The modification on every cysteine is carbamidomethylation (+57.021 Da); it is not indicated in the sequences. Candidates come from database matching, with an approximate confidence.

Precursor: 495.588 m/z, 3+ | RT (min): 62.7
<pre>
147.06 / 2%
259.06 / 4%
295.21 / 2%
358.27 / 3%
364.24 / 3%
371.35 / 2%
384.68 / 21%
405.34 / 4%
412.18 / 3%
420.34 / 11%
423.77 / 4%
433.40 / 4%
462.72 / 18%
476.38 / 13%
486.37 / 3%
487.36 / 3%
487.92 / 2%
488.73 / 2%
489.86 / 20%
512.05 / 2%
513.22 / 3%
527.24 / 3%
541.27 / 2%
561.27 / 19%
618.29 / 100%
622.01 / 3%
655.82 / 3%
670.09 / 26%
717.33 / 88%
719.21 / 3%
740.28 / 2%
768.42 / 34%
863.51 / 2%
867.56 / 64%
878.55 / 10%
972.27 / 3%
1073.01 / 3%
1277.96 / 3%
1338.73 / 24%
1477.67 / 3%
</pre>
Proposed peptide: KYIAYEVGEDAVK, firm, 99%
Elemental formula: C68H105N15O22
Intensity explained: 84%
Bond coverage: 8 of 12
Protein match: Uncharacterized protein (dnm_085790, A0A975BWI1)
Position in protein: 38-50
Taxon: Desulfonema magnum
Order not shown by the fragments: K1-I3, D10-V12
Ions assigned: y1+ (147.06), b6++ (384.68), b3+ (405.34), y8++ (423.77), b8++ (462.72), b4+ (476.38), precursor-H2O+++ (489.86), b9++ (527.24), y5+ (561.27), y6+ (618.29), b12++ or y12-H2O++ (670.09), y7+ (717.33), b6+ (768.42), b7+ (867.56), b12+ (1338.73)

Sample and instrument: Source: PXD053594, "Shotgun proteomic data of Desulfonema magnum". The material is from Desulfonema magnum str. Montpellier. The sample: material: cells; medium: succinate; extract: whole-cell lysate, in-solution tryptic digest (shotgun). Digest: trypsin. Run on Bruker Daltonics amaZon series. Fragment m/z values are accurate only to about 0.5.